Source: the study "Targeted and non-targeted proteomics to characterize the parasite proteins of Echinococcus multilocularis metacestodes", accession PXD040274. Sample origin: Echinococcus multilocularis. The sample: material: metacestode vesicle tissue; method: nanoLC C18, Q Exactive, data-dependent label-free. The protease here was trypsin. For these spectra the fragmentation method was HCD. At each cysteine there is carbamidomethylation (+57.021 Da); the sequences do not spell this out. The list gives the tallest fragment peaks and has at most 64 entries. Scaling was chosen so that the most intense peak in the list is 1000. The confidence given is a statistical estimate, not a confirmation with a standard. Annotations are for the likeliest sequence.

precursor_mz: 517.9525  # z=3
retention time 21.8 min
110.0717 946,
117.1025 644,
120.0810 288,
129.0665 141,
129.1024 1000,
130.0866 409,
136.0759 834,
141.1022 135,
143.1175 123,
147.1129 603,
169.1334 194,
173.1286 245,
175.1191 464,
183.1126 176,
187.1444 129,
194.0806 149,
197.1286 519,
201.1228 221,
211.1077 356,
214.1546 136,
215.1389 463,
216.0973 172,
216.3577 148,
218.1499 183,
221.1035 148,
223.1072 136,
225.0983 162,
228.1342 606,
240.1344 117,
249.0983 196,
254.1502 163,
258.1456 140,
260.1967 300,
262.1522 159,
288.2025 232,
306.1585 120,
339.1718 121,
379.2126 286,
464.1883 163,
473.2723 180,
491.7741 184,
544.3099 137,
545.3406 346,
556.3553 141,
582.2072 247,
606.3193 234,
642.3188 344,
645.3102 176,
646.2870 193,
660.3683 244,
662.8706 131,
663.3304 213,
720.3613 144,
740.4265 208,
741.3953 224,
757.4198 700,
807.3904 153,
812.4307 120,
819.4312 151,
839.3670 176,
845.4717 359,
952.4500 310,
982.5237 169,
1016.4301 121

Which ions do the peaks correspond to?
110.0717 (immonium H); 129.1024 (y1-H2O); 130.0866 (y1-NH3); 147.1129 (y1); 187.1444 (y3²⁺); 211.1077 (b2-NH3); 228.1342 (b2); 260.1967 (y2); 491.7741 (y8²⁺); 606.3193 (y11²⁺); 662.8706 (y12²⁺); 740.4265 (y6-H2O); 845.4717 (y7); 982.5237 (y8)

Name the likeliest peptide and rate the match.
VQISAAHSQEQIIK (prob. 0.99)

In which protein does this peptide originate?
2 amino 3 ketobutyrate coenzyme A ligase (EmuJ_000107200, A0A087VY86), residues 392 to 405.